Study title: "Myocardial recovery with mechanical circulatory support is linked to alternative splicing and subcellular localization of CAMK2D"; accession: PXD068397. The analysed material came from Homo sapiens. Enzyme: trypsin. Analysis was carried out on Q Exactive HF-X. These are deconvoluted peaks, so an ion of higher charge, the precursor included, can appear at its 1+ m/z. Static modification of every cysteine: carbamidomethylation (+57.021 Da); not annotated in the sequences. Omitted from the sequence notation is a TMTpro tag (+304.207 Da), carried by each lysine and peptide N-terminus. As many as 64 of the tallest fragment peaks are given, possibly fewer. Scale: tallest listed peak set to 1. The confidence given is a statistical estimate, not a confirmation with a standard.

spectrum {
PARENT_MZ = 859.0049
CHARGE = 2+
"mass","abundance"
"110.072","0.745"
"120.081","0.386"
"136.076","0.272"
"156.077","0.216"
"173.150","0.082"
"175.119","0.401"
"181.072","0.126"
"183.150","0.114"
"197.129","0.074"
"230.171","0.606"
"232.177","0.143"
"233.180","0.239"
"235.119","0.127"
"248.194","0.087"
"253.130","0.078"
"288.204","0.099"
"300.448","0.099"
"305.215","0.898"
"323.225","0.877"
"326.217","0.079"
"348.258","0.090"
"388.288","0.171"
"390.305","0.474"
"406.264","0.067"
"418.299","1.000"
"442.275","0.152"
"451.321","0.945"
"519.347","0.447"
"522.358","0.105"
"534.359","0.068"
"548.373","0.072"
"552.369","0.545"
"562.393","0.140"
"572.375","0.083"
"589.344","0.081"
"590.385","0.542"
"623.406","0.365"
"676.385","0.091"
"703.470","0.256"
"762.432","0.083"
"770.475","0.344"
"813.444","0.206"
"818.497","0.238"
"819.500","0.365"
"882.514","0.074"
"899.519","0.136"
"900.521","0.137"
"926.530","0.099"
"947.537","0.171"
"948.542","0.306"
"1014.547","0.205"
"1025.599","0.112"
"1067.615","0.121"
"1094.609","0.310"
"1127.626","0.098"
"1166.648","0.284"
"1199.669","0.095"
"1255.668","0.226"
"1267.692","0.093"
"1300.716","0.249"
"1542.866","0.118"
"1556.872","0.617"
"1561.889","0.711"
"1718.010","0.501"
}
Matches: {"ITALDEFATK": "confident"}
Theoretical neutral mass: 1715.9955 Da; Error: -0.1 ppm; Intensity explained: 45%; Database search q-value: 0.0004; Observed mass: 1715.995 Da; Order taken from the database: none
Explained peaks: 418.299 (b1), 451.321 (y1), 305.215 (cleaved tag), 552.369 (y2), 590.385 (b3), 390.305 (a1), 519.347 (b2), 120.081 (immonium F), 623.406 (y3), 770.475 (y4), 1094.609 (b7), 703.470 (b4), 818.497 (b5), 1014.547 (y6), 947.537 (b6), 562.393 (a3), 900.521 (y5 13C), 899.519 (y5), 1127.626 (y7), 572.375 (b3-H2O), 534.359 (y2-H2O)